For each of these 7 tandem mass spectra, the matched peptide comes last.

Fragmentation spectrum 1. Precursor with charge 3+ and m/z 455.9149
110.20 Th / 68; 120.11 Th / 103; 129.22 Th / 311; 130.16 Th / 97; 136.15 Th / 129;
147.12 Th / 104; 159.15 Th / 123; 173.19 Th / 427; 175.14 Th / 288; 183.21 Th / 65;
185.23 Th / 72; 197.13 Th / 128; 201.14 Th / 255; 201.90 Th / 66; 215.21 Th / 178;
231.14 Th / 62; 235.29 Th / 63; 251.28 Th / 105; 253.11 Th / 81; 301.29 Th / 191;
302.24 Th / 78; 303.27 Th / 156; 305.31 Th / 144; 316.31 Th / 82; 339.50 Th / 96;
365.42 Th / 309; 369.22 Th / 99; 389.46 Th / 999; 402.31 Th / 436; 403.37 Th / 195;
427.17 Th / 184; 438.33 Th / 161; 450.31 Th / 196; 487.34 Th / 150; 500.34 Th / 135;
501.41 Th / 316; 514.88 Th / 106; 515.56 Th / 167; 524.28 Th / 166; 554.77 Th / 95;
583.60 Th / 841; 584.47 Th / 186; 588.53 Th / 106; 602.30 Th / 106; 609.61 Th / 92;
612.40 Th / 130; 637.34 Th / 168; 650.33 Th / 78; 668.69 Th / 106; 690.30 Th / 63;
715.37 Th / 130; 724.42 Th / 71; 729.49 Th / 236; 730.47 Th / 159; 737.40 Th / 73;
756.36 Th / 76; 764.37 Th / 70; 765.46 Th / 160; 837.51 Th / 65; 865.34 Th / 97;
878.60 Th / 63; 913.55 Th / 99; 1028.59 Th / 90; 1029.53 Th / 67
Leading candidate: SLHDALC[+125.0477]VVKR [strong, 90%]
Interpreted peaks:
m/z 110.20: H immonium
m/z 173.19: a2
m/z 175.14: y1
m/z 183.21: b2-18
m/z 201.14: b2
m/z 251.28: y4^2
m/z 303.27: y2
m/z 305.31: y7^3
m/z 365.42: y5^2
m/z 389.46: y9^3
m/z 402.31: y3
m/z 427.17: y10^3
m/z 501.41: y4
m/z 514.88: y8^2
m/z 524.28: b5
m/z 583.60: y9^2
m/z 637.34: b6
m/z 729.49: y5
m/z 865.34: b7
m/z 913.55: y7
m/z 1028.59: y8
m/z 1029.53: y8+i

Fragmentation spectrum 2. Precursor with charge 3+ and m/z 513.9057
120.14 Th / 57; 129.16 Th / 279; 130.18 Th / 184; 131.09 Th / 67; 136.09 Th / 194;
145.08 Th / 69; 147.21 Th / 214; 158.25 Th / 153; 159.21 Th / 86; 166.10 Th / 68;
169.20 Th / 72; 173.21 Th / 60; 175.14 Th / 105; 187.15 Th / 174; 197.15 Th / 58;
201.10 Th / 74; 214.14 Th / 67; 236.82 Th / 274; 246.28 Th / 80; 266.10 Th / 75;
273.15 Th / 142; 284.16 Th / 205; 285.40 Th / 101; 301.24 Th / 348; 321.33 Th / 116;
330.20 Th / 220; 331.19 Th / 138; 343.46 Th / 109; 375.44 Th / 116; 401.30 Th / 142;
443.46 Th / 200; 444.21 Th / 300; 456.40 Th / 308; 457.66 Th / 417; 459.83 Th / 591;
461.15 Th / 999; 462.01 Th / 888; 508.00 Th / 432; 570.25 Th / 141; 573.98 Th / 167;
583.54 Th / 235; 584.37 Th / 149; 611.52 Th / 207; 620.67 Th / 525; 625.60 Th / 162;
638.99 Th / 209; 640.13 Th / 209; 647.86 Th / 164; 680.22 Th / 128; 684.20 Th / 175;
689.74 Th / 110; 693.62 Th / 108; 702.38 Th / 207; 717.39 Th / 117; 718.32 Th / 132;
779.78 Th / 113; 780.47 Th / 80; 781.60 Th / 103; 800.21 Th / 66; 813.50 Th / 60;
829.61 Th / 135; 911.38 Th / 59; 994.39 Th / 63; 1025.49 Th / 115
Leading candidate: YHTINGHNC[+125.0477]EVK [strong, 90%]
Interpreted peaks:
m/z 129.16: y1-18
m/z 136.09: Y immonium
m/z 147.21: y1
m/z 246.28: y2
m/z 273.15: a2
m/z 301.24: b2
m/z 375.44: y3
m/z 456.40: y7^2
m/z 459.83: y11^3
m/z 508.00: parent-18^3
m/z 570.25: y9^2
m/z 583.54: b9^2
m/z 620.67: y10^2
m/z 638.99: b10-18^2
m/z 647.86: b10^2
m/z 717.39: y5
m/z 911.38: y7
m/z 1025.49: y8

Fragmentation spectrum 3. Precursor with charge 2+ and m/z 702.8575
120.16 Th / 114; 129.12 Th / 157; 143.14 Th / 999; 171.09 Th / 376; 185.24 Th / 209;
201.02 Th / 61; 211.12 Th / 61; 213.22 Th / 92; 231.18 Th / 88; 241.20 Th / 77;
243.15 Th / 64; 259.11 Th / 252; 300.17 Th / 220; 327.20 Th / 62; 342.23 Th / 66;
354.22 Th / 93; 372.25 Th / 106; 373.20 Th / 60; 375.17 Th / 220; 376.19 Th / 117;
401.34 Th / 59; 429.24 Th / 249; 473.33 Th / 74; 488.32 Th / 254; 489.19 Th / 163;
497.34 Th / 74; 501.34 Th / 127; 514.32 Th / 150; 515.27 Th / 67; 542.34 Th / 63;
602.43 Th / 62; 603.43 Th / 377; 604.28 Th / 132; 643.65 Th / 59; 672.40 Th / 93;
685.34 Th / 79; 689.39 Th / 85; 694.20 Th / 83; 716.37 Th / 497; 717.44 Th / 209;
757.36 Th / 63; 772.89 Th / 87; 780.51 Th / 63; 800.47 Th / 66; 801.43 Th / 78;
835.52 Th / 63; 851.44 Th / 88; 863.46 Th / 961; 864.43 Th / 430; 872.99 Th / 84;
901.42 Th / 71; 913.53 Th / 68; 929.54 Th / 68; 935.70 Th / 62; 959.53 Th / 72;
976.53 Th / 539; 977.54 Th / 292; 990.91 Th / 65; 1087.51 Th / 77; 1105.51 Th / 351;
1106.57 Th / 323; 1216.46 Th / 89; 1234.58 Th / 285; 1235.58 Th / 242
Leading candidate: GIEELFLDLC[+125.0477]K [strong, 90%]
Interpreted peaks:
m/z 120.16: F immonium
m/z 129.12: y1-18
m/z 143.14: a2
m/z 171.09: b2
m/z 300.17: b3
m/z 375.17: y2
m/z 401.34: a4
m/z 429.24: b4
m/z 488.32: y3
m/z 514.32: a5
m/z 542.34: b5
m/z 603.43: y4
m/z 604.28: y4+i
m/z 689.39: b6
m/z 694.20: parent-18^2
m/z 716.37: y5
m/z 717.44: y5+i
m/z 863.46: y6
m/z 864.43: y6+i
m/z 959.53: y7-17
m/z 976.53: y7
m/z 977.54: y7+i
m/z 1087.51: y8-18
m/z 1105.51: y8
m/z 1234.58: y9
m/z 1235.58: y9+i

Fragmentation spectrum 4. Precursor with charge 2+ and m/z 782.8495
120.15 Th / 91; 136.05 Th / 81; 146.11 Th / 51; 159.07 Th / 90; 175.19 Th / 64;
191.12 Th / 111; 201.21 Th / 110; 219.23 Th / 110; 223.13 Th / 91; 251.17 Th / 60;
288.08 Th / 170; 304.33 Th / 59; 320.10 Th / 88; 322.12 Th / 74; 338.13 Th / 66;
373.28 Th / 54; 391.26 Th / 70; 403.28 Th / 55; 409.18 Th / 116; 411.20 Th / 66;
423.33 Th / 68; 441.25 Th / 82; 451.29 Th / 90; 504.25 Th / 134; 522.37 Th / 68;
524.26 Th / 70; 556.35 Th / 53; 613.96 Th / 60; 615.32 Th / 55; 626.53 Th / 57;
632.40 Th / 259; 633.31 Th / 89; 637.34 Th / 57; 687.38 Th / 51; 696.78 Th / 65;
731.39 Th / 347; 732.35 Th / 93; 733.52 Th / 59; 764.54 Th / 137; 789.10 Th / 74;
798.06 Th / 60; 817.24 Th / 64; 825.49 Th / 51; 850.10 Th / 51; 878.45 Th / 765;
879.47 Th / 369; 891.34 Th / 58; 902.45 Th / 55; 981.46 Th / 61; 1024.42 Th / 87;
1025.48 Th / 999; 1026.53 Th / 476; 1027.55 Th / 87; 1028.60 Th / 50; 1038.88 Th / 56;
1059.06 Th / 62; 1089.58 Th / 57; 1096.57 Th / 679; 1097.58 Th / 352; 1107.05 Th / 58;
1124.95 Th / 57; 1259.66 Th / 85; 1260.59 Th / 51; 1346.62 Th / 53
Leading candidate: MSSYAFFVQTC[+125.0477]R [strong, 90%]
Interpreted peaks:
m/z 120.15: F immonium
m/z 136.05: Y immonium
m/z 175.19: y1
m/z 191.12: a2
m/z 201.21: b2-18
m/z 219.23: b2
m/z 288.08: b3-18
m/z 403.28: y2
m/z 441.25: a4
m/z 451.29: b4-18
m/z 504.25: y3
m/z 522.37: b5-18
m/z 615.32: y4-17
m/z 632.40: y4
m/z 633.31: y4+i
m/z 687.38: b6
m/z 731.39: y5
m/z 732.35: y5+i
m/z 878.45: y6
m/z 879.47: y6+i
m/z 1025.48: y7
m/z 1026.53: y7+i
m/z 1096.57: y8
m/z 1097.58: y8+i
m/z 1259.66: y9
m/z 1260.59: y9+i
m/z 1346.62: y10

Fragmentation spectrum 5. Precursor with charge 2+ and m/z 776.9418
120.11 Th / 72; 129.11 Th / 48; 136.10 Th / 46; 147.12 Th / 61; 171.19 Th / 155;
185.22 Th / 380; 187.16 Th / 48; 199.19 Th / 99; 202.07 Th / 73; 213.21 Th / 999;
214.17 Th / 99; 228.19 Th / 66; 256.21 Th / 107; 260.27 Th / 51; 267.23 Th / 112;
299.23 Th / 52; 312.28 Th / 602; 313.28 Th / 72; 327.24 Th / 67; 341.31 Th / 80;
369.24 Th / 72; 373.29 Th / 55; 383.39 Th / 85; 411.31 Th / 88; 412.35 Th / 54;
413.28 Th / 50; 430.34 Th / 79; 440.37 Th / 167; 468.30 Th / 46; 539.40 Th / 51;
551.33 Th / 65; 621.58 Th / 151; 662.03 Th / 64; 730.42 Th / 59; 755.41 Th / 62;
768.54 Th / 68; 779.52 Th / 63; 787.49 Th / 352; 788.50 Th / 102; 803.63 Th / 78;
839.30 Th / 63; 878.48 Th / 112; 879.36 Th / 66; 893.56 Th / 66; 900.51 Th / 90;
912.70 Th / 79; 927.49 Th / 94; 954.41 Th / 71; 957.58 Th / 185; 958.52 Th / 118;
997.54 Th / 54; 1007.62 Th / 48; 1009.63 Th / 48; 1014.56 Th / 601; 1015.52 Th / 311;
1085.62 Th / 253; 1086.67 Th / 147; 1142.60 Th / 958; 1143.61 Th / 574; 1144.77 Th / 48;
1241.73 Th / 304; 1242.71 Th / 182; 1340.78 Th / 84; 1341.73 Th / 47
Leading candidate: VLVVGAGGIGC[+125.0477]ELLK [strong, 90%]
Interpreted peaks:
m/z 129.11: y1-18
m/z 147.12: y1
m/z 185.22: a2
m/z 213.21: b2
m/z 260.27: y2
m/z 312.28: b3
m/z 373.29: y3
m/z 383.39: a4
m/z 411.31: b4
m/z 440.37: a5
m/z 468.30: b5
m/z 539.40: b6
m/z 621.58: y12^2
m/z 730.42: y5
m/z 787.49: y6
m/z 788.50: y6+i
m/z 900.51: y7
m/z 957.58: y8
m/z 958.52: y8+i
m/z 997.54: y9-17
m/z 1014.56: y9
m/z 1015.52: y9+i
m/z 1085.62: y10
m/z 1086.67: y10+i
m/z 1142.60: y11
m/z 1143.61: y11+i
m/z 1241.73: y12
m/z 1242.71: y12+i
m/z 1340.78: y13
m/z 1341.73: y13+i

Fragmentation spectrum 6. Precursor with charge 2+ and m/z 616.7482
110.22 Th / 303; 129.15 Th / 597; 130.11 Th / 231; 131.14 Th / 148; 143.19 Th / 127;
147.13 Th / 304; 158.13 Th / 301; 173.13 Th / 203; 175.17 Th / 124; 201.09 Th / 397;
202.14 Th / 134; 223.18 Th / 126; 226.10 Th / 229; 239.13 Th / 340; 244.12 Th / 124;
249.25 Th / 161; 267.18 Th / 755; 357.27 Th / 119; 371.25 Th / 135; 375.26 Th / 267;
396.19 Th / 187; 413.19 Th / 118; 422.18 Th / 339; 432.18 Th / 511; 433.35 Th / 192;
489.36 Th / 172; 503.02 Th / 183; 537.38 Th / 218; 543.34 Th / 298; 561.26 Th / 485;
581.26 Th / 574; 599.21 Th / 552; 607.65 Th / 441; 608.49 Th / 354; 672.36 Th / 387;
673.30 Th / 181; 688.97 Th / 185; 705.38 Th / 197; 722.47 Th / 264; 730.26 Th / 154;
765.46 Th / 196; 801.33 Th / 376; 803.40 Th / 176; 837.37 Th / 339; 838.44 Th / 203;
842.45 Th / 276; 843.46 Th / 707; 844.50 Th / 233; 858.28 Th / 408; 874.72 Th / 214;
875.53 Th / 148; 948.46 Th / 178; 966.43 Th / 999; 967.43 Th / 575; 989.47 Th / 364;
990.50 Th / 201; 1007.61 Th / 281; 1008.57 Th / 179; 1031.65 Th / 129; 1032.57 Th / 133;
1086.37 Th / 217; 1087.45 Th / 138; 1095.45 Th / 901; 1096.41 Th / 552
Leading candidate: HEEFEEGC[+125.0477]K [strong, 90%]
Interpreted peaks:
m/z 129.15: y1-18
m/z 147.13: y1
m/z 239.13: a2
m/z 267.18: b2
m/z 357.27: y2-18
m/z 375.26: y2
m/z 396.19: b3
m/z 432.18: y3
m/z 433.35: y3+i
m/z 543.34: b4
m/z 561.26: y4
m/z 607.65: parent-18^2
m/z 672.36: b5
m/z 801.33: b6
m/z 837.37: y6
m/z 838.44: y6+i
m/z 858.28: b7
m/z 966.43: y7
m/z 967.43: y7+i
m/z 1086.37: b8
m/z 1087.45: b8+i
m/z 1095.45: y8
m/z 1096.41: y8+i

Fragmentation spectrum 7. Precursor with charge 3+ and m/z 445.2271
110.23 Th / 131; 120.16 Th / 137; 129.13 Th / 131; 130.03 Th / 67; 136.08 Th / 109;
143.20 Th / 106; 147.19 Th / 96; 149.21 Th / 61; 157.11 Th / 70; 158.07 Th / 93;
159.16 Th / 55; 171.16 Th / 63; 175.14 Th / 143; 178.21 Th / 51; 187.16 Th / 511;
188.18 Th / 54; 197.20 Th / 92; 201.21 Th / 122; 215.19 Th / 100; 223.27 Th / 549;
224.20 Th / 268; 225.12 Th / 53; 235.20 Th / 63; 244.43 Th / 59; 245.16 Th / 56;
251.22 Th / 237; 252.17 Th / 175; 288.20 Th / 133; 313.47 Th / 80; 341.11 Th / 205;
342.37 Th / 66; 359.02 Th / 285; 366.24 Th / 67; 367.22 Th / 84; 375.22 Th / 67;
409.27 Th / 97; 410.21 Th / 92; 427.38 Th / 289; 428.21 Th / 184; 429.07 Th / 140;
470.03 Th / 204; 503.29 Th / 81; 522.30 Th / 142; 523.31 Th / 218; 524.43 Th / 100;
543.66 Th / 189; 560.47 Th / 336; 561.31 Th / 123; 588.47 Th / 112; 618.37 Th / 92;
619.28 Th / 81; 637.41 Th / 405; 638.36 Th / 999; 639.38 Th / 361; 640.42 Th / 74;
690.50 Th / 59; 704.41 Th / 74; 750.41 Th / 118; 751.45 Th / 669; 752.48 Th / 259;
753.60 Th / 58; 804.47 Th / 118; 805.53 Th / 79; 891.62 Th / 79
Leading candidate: TIC[+125.0477]SSVDKLDK [strong, 90%]
Interpreted peaks:
m/z 129.13: y1-18
m/z 147.19: y1
m/z 187.16: a2
m/z 197.20: b2-18
m/z 215.19: b2
m/z 245.16: y2-17
m/z 359.02: b6^2 or y6^2
m/z 375.22: y3
m/z 503.29: y4
m/z 560.47: y9^2
m/z 618.37: y5
m/z 804.47: y7
m/z 805.53: y7+i
m/z 891.62: y8

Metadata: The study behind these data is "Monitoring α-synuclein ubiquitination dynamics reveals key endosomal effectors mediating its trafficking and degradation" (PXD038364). The sample under study is from Homo sapiens. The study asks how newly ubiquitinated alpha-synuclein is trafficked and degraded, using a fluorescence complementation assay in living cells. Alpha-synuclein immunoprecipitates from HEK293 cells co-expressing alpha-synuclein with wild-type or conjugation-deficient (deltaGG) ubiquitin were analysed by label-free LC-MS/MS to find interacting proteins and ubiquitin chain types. Enzyme: trypsin. Fragment m/z values are accurate only to about 0.5.